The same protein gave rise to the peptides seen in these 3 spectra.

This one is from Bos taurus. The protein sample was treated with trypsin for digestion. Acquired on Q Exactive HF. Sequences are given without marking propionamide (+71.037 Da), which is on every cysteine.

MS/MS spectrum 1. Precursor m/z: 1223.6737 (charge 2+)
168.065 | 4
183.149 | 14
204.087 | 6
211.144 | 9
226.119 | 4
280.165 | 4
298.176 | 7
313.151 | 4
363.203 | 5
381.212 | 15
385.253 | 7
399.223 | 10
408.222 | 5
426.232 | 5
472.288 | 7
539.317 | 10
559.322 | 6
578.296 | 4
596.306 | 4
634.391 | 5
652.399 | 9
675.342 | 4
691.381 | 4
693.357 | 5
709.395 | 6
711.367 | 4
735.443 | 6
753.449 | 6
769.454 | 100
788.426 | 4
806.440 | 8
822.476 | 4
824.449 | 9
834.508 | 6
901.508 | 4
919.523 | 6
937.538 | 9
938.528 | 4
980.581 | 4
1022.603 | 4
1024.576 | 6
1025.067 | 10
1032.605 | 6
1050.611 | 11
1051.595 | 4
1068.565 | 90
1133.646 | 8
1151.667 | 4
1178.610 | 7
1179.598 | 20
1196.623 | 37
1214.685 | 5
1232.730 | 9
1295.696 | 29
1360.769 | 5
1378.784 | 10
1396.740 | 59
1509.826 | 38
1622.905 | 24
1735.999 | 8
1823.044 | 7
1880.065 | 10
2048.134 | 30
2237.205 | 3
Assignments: 769.454 = y7 | 1068.565 = y10 | 1396.740 = y13 | 1509.826 = y14 | 1196.623 = y11 | 2048.134 = y20 | 1295.696 = y12 | 1622.905 = y15 | 1179.598 = y11-NH3 | 381.212 = b4-H2O | 183.149 = a2 | 1050.611 = b11 | 539.317 = internal-PAGSLL | 1880.065 = y18 | 399.223 = b4 | 1378.784 = b14 | 211.144 = b2 | 1232.730 = b13-H2O | 824.449 = b9 | 937.538 = b10 | 1735.999 = y16 | 1133.646 = b12-H2O | 806.440 = b9-H2O | 385.253 = y3 | 298.176 = b3 | 472.288 = y4 | 1178.610 = y11-H2O | 1823.044 = y17 | 1032.605 = b11-H2O | 1024.576 = y20++ | 559.322 = y5 | 919.523 = b10-H2O | 1214.685 = precursor-H2O++ | 1360.769 = b14-H2O | 693.357 = b8-H2O | 426.232 = internal-TVQP | 1151.667 = b12 | 711.367 = b8 | 226.119 = internal-QP | 313.151 = internal-QPS | 280.165 = b3-H2O
Suggested sequence: PISTPAGSLLLTVQPSDPLSSPLR
Match confidence: firm

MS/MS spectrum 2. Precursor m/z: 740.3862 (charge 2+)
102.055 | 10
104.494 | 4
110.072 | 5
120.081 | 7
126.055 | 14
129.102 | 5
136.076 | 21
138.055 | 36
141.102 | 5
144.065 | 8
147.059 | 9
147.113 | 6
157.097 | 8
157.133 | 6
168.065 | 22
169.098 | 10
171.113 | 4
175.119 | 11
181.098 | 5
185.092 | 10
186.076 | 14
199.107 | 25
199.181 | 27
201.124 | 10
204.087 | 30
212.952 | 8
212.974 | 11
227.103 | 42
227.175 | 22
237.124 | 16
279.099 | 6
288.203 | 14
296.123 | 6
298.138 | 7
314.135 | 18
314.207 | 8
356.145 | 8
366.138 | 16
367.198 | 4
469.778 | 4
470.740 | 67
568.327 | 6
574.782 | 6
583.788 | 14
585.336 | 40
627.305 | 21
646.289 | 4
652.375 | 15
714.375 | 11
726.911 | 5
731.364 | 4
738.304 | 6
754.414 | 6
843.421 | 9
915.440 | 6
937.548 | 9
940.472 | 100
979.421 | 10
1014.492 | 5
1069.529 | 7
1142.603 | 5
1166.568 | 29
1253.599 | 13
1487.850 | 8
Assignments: 940.472 = y8 | 470.740 = y8++ | 227.103 = internal-PE | 585.336 = y5 | 1166.568 = y10 | 199.181 = a2 | 199.107 = internal-PE-CO | 227.175 = b2 | 627.305 = y11++ | 314.135 = internal-SPE | 288.203 = y2 | 583.788 = y10++ | 1253.599 = y11 | 714.375 = y6 | 175.119 = y1 | 102.055 = imm E | 201.124 = internal-LS | 185.092 = internal-SP | 169.098 = internal-PA | 843.421 = y7 | 356.145 = internal-EPE | 314.207 = b3 | 157.097 = internal-SP-CO | 298.138 = internal-EPA | 296.123 = internal-SPE-H2O | 574.782 = y10-H2O++ | 141.102 = internal-PA-CO
Suggested sequence: LLSPEPEEPAELR
Match confidence: firm

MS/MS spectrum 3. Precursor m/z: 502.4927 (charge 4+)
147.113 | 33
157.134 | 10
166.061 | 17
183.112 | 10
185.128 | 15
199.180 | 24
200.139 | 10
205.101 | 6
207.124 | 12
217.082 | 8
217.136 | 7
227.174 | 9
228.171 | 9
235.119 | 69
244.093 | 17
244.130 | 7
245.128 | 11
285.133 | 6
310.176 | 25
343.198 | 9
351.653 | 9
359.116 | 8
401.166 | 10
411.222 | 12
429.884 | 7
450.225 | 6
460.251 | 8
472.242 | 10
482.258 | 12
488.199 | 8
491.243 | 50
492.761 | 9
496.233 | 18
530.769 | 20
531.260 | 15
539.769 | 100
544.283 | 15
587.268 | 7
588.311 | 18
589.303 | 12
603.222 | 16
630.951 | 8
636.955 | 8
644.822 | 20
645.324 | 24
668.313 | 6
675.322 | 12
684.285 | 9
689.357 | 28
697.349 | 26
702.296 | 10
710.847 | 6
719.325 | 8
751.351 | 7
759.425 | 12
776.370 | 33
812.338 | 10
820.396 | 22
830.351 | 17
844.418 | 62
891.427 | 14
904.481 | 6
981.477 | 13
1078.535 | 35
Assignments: 539.769 = y9++ | 235.119 = internal-PH | 844.418 = y7 | 491.243 = y8++ | 1078.535 = y9 | 147.113 = y1 | 697.349 = y6 | 310.176 = y2 | 645.324 = y11-NH3++ isotope | 644.822 = y11-NH3++ | 530.769 = y9-H2O++ | 830.351 = b7 | 244.093 = internal-DQ | 531.260 = y9-NH3++ | 981.477 = y8 | 411.222 = y3 | 482.258 = y4 | 589.303 = y10++ | 207.124 = internal-PH-CO | 702.296 = b6 | 472.242 = b4 | 812.338 = b7-H2O | 228.171 = b2 | 351.653 = b6++ | 684.285 = b6-H2O | 343.198 = b3 | 488.199 = internal-KDEN[+0.9840] | 244.130 = internal-KD | 587.268 = b5 | 710.847 = y12++ | 668.313 = internal-PHFSQA | 285.133 = b5-H2O++
Suggested sequence: VKDEN[+0.9840]DQVPHFSQATYK
Match confidence: firm

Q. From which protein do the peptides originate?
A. Cadherin-16 (CDH16, Q5E9G7).

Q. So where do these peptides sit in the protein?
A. VKDENDQVPHFSQATYK (116-132), LLSPEPEEPAELR (377-389), PISTPAGSLLLTVQPSDPLSSPLR (574-597).

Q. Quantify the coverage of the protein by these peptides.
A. The protein has 829 residues and they cover 54 of them (7%).